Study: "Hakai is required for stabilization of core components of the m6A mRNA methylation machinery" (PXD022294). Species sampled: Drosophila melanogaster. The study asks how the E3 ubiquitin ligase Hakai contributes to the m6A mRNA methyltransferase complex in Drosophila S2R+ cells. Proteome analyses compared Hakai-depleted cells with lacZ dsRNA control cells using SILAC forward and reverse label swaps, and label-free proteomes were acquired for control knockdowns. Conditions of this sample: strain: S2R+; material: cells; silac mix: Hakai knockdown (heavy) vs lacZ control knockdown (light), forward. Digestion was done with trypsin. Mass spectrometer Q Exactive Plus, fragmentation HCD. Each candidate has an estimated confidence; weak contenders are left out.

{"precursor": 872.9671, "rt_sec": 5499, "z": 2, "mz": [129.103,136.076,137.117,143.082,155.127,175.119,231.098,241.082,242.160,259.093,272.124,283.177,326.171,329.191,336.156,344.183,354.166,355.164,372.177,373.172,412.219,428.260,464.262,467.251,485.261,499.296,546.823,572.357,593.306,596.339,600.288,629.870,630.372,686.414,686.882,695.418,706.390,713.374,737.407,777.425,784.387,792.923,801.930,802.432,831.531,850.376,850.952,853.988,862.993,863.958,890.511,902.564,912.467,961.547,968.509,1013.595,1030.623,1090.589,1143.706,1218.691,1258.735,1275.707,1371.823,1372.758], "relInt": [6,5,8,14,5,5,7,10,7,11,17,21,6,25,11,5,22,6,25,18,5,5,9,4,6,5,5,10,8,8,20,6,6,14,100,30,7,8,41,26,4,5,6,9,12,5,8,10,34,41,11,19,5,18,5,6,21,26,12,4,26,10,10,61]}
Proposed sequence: AAETPGKEAIAIEAFAR
Posterior probability: 99%
Elemental formula: C77H125N21O25
Monoisotopic mass: 1743.9155 Da
Share of listed intensity explained: 53%
Taxon: Drosophila melanogaster
Precursor neutral mass: 1743.920 Da
Order taken from the database: A14-A16
Ion assignments: b2 = 143.082, y1 = 175.119, ET internal = 231.098, b3 = 272.124, PGK internal = 283.177, b4-18 = 355.164, b4 = 373.172, PGKE internal = 412.219, y4 = 464.262, y5 = 593.306, PGKEAI internal = 596.339, y13^2+ = 686.882, y6 = 706.390, y14^2+ = 737.407, y7 = 777.425, b8 = 784.387, y15-18^2+ = 792.923, y15^2+ = 801.930, y15^2+ iso1 = 802.432, precursor-18^2+ = 863.958, y8 = 890.511, y9 = 961.547, b10 = 968.509, y10 = 1090.589, y11 = 1218.691, y12 = 1275.707, y13 = 1372.758